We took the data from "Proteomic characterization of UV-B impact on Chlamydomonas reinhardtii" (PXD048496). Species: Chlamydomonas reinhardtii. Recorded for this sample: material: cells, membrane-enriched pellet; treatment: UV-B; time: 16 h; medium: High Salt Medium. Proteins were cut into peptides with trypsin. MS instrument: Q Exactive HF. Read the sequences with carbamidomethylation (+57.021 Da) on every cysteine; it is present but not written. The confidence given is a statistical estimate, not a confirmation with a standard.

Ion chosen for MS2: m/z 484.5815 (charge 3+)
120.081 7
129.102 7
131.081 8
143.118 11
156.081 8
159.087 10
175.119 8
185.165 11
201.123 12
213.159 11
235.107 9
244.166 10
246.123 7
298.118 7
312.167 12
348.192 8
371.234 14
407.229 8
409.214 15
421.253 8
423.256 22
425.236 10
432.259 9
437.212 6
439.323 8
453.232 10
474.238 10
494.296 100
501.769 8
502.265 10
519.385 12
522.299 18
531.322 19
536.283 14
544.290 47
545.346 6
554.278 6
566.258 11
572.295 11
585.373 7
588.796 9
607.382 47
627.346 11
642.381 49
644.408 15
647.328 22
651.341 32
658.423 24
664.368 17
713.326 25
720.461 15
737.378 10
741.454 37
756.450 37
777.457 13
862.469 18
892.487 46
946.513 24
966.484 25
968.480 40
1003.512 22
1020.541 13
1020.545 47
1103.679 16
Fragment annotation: 175.119 = y1 +R; 421.253 = y3 +FV; 536.283 = y4 +D; 664.368 = y5 +K; 777.457 = y6 +L; 892.487 = y7 +D; 1020.545 = y8 +Q; 647.328 = y10++ +SW; 1003.512 = y8-NH3; 501.769 = y8-H2O++; 502.265 = y8-NH3++; 131.081 = a2; 120.081 = immonium F
Plausible peptides:
1) SASWQDLKDFVR (confident, 99%)
Modified residues: none; Calculated mass: 1450.7205 Da; Precursor error: +1.5 ppm; Bond coverage: 8 of 11; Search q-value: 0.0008; Protein match: RRM domain-containing protein (CHLRE_06g278239v5, A8J8W6); Taxon: Chlamydomonas reinhardtii; Precursor neutral mass: 1450.723 Da; Order not fixed by the main ion series: S1-A2, S3-W4, F10-V11
Probable co-eluting peptide: KAQLGEIFEFDR, 3+, precursor 484.92. Ions: 437.212 = y3; 566.258 = y4; 627.346 = b6; 713.326 = y5